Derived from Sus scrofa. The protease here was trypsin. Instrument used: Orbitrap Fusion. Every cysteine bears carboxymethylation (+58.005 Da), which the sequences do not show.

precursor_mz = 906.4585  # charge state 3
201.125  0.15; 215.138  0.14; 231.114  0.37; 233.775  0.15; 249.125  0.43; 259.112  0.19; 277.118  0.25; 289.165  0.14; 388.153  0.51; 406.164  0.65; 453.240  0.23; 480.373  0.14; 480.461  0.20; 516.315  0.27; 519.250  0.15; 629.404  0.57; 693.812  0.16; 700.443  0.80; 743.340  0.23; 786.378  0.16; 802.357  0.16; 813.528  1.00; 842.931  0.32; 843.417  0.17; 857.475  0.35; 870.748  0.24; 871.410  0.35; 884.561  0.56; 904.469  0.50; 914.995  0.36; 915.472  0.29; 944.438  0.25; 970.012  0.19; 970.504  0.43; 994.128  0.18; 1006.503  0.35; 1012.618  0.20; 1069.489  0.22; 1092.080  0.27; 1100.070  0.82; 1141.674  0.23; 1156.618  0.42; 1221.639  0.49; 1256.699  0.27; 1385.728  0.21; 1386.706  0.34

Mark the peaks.
| m/z | ion |
|---|---|
| 249.13 | a2 |
| 259.11 | b2-H2O |
| 277.12 | b2 |
| 388.15 | b3-H2O |
| 406.16 | b3 |
| 516.32 | y4 |
| 519.25 | b4 |
| 629.40 | y5 |
| 700.44 | y6 |
| 743.34 | b6-H2O |
| 813.53 | y7 |
| 857.48 | y15++ |
| 871.41 | b7-H2O |
| 884.56 | y8 |
| 915.00 | y16++ |
| 944.44 | b16-NH3++ |
| 970.01 | y17-H2O++ |
| 970.50 | y17-NH3++ |
| 1012.62 | y9 |
| 1100.07 | y19++ |
| 1141.67 | y10 |
| 1156.62 | y20++ |
| 1256.70 | y11 |
| 1385.73 | y12 |

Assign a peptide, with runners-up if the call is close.
EFEINQQN[Deamidated]SKIEDEQALALQLQK
Reliability: 95%
Competing matches: none

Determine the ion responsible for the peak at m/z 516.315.
The ion y4 accounts for m/z 516.315: the last 4 residues (QLQK), charge 1+.

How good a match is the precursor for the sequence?
The computed m/z is 906.4591; the error is therefore -0.7 ppm.

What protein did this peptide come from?
Myosin-6 (LOC100736765, A0A8D1WLE4), residues 1085 to 1107 (not unique: other genes encoding it, 7).

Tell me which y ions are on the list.
y4, y5, y6, y7, y8, y9, y10, y11, y12, y15, y16, y19 and y20.